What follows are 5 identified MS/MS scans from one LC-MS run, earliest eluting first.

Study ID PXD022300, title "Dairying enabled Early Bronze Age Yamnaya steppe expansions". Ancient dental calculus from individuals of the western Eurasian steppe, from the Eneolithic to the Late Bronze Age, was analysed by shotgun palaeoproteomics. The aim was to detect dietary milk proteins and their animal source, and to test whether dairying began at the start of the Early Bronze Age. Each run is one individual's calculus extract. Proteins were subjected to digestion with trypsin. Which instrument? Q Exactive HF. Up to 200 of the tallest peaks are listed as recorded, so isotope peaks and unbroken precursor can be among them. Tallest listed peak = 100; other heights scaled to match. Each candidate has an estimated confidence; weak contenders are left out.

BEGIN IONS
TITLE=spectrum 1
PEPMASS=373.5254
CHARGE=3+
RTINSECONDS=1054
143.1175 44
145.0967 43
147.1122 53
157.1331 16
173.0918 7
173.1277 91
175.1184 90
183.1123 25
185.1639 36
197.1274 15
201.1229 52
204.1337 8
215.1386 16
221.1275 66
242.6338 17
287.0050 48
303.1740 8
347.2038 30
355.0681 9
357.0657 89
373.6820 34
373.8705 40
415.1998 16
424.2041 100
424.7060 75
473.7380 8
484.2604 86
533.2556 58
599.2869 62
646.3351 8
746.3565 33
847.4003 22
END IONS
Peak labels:
  175.1184 y1
  347.2038 y3
  484.2604 y4
  242.6338 y4 2+
  599.2869 y5
  746.3565 y6
  847.4003 y7
  424.2041 y7 2+
  473.7380 y8 2+
  173.0918 b2
  415.1998 y7-H2O 2+
  145.0967 a2
  173.1277 TV-CO internal
  183.1123 TV-H2O internal
  201.1229 TV internal
  424.7060 y7 2+ isotope
What it could be: {"ATVTFDHATR": "confident"}
Neutral mass: 1117.554 Da

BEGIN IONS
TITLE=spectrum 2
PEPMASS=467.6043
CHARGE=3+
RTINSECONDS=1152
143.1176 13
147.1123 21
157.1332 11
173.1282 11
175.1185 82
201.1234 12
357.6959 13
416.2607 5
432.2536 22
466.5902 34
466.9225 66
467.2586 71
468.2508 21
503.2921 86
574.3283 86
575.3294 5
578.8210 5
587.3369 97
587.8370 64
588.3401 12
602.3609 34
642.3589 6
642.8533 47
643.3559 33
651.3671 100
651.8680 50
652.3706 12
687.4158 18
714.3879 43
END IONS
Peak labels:
  175.1185 y1
  416.2607 y3
  503.2921 y4
  574.3283 y5
  687.4158 y6
  587.3369 y10 2+
  651.3671 y11 2+
  714.3879 b6
  357.6959 b6 2+
  578.8210 y10-NH3 2+
  642.3589 y11-H2O 2+
  642.8533 y11-NH3 2+
  173.1282 SL-CO internal
  201.1234 SL internal
  575.3294 y5 isotope
  587.8370 y10 2+ isotope
  588.3401 y10 2+ 2nd isotope
  643.3559 y11-NH3 2+ isotope
  651.8680 y11 2+ isotope
  652.3706 y11 2+ 2nd isotope
What it could be: {"VQTRTQIASLQR": "confident"}
Neutral mass: 1399.791 Da

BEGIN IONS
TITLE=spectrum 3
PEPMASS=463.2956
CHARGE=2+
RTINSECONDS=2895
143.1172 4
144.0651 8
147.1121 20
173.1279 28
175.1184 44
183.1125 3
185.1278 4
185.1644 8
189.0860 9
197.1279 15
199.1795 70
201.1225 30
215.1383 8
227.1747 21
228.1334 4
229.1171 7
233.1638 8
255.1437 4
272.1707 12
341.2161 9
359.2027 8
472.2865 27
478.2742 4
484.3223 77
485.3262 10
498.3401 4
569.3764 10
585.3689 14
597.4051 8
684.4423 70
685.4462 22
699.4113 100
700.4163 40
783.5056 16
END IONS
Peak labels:
  175.1184 y1
  272.1707 y2
  359.2027 y3
  472.2865 y4
  585.3689 y5
  699.4113 y6
  227.1747 b2
  341.2161 b3
  255.1437 y2-NH3
  228.1334 y4-NH3 2+
  199.1795 a2
  173.1279 LS-CO internal
  183.1125 LS-H2O internal
  201.1225 LS internal
  700.4163 y6 isotope
What it could be: {"IINLLSPR": "confident"}
Neutral mass: 924.577 Da

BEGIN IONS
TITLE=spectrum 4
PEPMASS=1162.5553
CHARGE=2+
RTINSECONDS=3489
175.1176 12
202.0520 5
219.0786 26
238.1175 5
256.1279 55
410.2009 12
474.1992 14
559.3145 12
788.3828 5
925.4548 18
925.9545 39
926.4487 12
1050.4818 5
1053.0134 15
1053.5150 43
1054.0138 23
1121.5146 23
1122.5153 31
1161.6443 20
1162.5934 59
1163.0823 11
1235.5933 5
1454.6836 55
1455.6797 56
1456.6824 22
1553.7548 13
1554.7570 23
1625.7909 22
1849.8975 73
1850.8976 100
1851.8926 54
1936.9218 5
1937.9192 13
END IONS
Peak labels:
  175.1176 y1
  1122.5153 y10
  1235.5933 y11
  1455.6797 y13
  1554.7570 y14
  1625.7909 y15
  1850.8976 y18
  925.9545 y18 2+
  1937.9192 y19
  1053.5150 y21 2+
  219.0786 b2
  474.1992 b5
  410.2009 b5-CH4SO
  238.1175 PAS-H2O internal
  256.1279 PAS internal
  926.4487 y18 2+ isotope
  1054.0138 y21 2+ isotope
  1456.6824 y13 isotope
  1851.8926 y18 isotope
What it could be: {"AM(ox)PASPGAAVGYIAFDNNEAVSR": "probable"}
Neutral mass: 2323.096 Da

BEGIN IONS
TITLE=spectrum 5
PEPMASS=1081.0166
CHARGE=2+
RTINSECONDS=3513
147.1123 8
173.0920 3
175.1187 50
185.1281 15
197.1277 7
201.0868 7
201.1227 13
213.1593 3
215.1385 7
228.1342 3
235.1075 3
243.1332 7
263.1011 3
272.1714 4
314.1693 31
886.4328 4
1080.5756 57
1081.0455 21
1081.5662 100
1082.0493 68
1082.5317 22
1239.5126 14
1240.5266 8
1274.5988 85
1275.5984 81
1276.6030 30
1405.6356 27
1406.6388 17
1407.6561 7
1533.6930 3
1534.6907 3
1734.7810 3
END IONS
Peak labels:
  175.1187 y1
  1274.5988 y11
  1405.6356 y12
  1534.6907 y13
  1734.7810 y15
  185.1281 b2
  314.1693 b3
  173.0920 AT internal
  201.0868 AE internal
  215.1385 EL-CO internal
  243.1332 EL internal
  1275.5984 y11 isotope
  1276.6030 y11 2nd isotope
  1406.6388 y12 isotope
What it could be: {"IAELAEEMPEATESEIGWR": "probable"}
Neutral mass: 2160.019 Da